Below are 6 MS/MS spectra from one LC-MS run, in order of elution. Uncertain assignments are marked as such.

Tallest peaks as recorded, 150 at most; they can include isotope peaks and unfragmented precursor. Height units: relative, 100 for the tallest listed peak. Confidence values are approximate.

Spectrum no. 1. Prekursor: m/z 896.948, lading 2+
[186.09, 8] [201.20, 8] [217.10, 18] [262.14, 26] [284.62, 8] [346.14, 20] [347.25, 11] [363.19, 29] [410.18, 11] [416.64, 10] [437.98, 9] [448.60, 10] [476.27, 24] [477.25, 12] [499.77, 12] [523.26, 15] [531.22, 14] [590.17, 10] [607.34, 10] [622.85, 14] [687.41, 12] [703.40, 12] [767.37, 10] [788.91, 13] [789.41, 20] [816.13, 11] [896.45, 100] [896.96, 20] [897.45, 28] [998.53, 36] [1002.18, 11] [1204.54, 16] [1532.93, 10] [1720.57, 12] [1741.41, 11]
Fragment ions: 998.53 [y9], 363.19 [y3], 262.14 [y2], 476.27 [y4], 346.14 [b3-H2O], 217.10 [b2-H2O], 1204.54 [b11], 499.77 [y9++], 703.40 [y6], 410.18 [internal HSAN], 186.09 [internal GQ]
Putative peptide: FSEFGQVHSANIITDK
Match probability: 90%
Runners-up: none

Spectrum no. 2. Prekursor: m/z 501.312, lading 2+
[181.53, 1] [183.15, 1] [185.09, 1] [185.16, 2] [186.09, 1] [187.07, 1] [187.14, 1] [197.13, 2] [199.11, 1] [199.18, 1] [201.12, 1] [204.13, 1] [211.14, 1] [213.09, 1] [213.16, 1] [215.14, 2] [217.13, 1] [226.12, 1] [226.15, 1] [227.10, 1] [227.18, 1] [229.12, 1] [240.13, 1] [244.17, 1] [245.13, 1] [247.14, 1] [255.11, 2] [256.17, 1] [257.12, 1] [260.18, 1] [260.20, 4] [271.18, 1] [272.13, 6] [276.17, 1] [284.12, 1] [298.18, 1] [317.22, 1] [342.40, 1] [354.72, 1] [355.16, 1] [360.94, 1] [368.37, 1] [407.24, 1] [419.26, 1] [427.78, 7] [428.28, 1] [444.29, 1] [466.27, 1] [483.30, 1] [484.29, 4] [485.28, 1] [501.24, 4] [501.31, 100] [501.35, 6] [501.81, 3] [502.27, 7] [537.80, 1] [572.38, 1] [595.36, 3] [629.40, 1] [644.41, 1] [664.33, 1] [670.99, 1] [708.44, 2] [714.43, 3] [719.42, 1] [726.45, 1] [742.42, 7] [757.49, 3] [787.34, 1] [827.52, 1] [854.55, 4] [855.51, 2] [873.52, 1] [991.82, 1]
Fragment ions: 501.31 [precursor++], 742.42 [b6], 427.78 [y7++], 260.20 [y2], 854.55 [y7], 757.49 [y6], 714.43 [a6], 595.36 [internal PIRVE], 501.81 [precursor++ isotope], 708.44 [internal PIRVEL], 855.51 [b7], 827.52 [a7], 419.26 [y7-NH3++], 217.13 [a2], 644.41 [y5], 428.28 [y7++ isotope], 245.13 [b2]
Putative peptide: FPIRVELK
Match probability: 99%
Runners-up: none

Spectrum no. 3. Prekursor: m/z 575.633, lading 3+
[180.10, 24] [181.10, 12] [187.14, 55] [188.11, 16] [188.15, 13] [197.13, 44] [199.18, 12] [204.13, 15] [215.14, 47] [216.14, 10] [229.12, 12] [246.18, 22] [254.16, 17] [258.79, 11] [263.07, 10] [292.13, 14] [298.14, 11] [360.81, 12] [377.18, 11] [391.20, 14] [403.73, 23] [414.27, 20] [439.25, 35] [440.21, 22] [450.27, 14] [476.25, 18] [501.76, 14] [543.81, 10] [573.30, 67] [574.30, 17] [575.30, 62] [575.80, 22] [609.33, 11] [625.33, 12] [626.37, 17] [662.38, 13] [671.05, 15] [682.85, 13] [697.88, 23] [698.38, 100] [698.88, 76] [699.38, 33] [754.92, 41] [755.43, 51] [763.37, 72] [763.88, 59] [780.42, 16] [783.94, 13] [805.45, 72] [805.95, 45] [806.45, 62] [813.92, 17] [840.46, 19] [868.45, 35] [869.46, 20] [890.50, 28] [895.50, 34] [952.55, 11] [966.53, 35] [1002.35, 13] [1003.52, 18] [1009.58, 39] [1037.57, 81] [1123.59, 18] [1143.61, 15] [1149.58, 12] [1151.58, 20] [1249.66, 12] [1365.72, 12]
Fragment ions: 763.37 [b7-H2O], 187.14 [y3++], 476.25 [b4], 1249.66 [y11], 625.33 [y11++]
Putative peptide: QSLFFSATM[Oxidation]PPEIIK
Match probability: 60%
Runners-up: none

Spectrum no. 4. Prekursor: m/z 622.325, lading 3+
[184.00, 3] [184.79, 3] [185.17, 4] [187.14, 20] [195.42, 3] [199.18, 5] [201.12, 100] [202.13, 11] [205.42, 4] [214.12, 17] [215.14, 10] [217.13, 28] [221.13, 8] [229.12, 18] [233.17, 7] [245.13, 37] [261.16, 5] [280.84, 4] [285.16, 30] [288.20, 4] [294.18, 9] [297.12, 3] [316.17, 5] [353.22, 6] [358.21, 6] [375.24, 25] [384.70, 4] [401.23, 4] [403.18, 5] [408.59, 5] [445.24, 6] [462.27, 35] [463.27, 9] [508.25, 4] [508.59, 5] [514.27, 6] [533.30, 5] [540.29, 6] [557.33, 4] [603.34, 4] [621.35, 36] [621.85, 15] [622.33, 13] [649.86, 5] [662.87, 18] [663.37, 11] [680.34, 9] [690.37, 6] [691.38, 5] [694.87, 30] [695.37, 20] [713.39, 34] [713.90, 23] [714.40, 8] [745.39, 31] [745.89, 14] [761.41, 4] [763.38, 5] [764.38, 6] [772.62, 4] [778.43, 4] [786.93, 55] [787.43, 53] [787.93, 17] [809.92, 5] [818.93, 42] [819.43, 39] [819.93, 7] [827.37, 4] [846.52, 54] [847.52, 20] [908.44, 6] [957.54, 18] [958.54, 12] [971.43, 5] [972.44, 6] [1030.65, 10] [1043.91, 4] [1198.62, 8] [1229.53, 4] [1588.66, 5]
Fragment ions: 201.12 [a2], 786.93 [y15-CH4SO++], 787.43 [y15-CH4SO++ isotope], 818.93 [y15++], 819.43 [y15++ isotope], 713.39 [y14-CH4SO++], 745.39 [y14++], 694.87 [y13++], 375.24 [y3], 713.90 [y14-CH4SO++ isotope], 695.37 [y13++ isotope], 662.87 [y13-CH4SO++], 229.12 [b2], 957.54 [y9], 787.93 [y15-CH4SO++ 2nd isotope], 745.89 [y14++ isotope], 622.33 [precursor+++], 958.54 [y9 isotope], 202.13 [a2 isotope], 663.37 [y13-CH4SO++ isotope], 1198.62 [b12-CH4SO], 714.40 [y14-CH4SO++ 2nd isotope], 819.93 [y15++ 2nd isotope], 690.37 [y6], 358.21 [y3-NH3], 908.44 [b8], 403.18 [internal SLDS], 691.38 [y6 isotope], 809.92 [y15-H2O++], 761.41 [y7], 603.34 [y5], 557.33 [y10++], 288.20 [y2]
Putative peptide: DIFTM[Oxidation]GARPVASLDSLR
Match probability: 99%
Runners-up: none

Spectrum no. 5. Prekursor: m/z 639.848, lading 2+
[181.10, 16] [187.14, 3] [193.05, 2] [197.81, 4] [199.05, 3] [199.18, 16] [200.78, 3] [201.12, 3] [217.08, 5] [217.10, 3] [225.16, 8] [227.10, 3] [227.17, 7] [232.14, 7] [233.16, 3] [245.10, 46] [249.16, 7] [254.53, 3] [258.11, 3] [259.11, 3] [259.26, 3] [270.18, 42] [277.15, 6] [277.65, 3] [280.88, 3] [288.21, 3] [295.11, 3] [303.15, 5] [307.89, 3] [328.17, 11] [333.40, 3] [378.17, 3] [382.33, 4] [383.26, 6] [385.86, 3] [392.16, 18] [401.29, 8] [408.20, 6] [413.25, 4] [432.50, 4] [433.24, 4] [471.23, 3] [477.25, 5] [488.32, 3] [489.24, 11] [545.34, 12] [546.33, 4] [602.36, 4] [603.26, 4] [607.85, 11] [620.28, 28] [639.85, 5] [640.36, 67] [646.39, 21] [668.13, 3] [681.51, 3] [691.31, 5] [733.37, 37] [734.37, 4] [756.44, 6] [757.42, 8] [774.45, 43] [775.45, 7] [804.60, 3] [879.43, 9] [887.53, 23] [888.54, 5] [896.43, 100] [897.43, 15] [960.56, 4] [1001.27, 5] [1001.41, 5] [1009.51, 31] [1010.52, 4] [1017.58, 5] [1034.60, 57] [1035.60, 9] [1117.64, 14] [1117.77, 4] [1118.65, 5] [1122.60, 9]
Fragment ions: 896.43 [y7], 270.18 [b3], 733.37 [y6], 1009.51 [y8], 620.28 [y5], 897.43 [y7 isotope], 489.24 [y4], 1122.60 [y9], 232.14 [y2], 408.20 [internal YLM], 383.26 [b4], 639.85 [precursor++], 1010.52 [y8 isotope], 734.37 [y6 isotope], 546.33 [b5], 603.26 [y5-NH3], 471.23 [y4-H2O]
Putative peptide: GVLIYLMQEGR
Match probability: 99%
Runners-up: none

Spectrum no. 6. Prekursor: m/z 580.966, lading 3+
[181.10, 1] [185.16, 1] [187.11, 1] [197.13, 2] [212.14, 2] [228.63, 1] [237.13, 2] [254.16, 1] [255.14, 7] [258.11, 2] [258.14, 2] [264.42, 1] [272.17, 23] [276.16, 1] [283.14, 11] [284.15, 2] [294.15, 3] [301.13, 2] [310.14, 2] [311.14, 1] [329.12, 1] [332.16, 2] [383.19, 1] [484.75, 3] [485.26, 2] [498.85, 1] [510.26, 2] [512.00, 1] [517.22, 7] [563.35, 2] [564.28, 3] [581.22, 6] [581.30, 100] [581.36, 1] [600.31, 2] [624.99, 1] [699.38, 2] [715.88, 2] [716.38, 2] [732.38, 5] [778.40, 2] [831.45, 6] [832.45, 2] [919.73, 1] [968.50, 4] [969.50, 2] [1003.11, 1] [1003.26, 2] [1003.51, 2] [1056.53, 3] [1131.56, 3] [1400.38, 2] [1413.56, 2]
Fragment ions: 283.14 [a2], 831.45 [y7], 732.38 [y6], 968.50 [y8], 484.75 [y8++], 1131.56 [y9], 716.38 [y12++ isotope], 832.45 [y7 isotope], 258.14 [y2-H2O], 715.88 [y12++], 284.15 [a2 isotope], 485.26 [y8++ isotope], 969.50 [y8 isotope], 276.16 [y2]
Putative peptide: FYSVIYHVLEDVEK
Match probability: 90%
Runners-up: none

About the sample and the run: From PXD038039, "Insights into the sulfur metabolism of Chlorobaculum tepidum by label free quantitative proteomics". Origin (species): Chlorobaculum tepidum TLS. Sample conditions: material: whole cell lysate; time: 40 hours post incubation. Enzyme: trypsin. Ions fragmented via HCD.